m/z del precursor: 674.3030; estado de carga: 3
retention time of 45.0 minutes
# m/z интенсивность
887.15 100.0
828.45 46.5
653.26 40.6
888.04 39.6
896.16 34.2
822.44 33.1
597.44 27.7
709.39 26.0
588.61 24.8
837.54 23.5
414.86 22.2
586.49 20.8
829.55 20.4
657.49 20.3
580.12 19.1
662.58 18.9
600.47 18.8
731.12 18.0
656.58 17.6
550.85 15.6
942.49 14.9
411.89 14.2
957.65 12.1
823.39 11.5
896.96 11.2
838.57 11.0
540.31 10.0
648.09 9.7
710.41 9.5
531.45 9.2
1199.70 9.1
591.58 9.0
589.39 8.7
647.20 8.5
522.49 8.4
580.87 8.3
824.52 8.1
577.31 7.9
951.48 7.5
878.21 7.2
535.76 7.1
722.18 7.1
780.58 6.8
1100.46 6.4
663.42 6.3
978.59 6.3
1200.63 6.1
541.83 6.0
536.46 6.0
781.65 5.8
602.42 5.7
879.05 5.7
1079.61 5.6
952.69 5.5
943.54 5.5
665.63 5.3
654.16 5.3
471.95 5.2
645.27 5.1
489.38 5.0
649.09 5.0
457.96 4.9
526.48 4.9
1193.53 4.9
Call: TM[Oxidation]VNVSHEEGVLEM[Oxidation]EER
Confidence in the match: 0.99
Elemental formula: C81H133N23O33S2
Monoisotopic mass: 2019.8878 Da
Backbone bonds with an ion: 10 of 16
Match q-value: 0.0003
Measured neutral mass: 2019.887 Da
Annotated peaks:
m/z 580.12: y4
m/z 709.39: y5
m/z 822.44: y6
m/z 411.89: y6^2+
m/z 978.59: y8
m/z 731.12: y12^2+
m/z 780.58: y13^2+
m/z 837.54: y14^2+
m/z 887.15: y15^2+
m/z 457.96: b8^2+
m/z 522.49: b9^2+
m/z 1100.46: b10
m/z 550.85: b10^2+
m/z 1199.70: b11
m/z 600.47: b11^2+
m/z 828.45: y14-H2O^2+
m/z 541.83: b10-H2O^2+
m/z 710.41: y5 isotope
m/z 823.39: y6 isotope
m/z 1200.63: b11 isotope

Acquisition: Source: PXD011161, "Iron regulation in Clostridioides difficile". The analysed material came from Clostridioides difficile 050-P50-2011. Sample details: material: cells (cytoplasmic proteome); genotype: wild type; treatment: high iron; dose: 15 µM iron; time: exponential growth phase; medium: Clostridium difficile minimal medium (CDMM). Protease: trypsin. Instrument and fragmentation method: LTQ Orbitrap Elite, CID. Fragment m/z values are accurate only to about 0.5.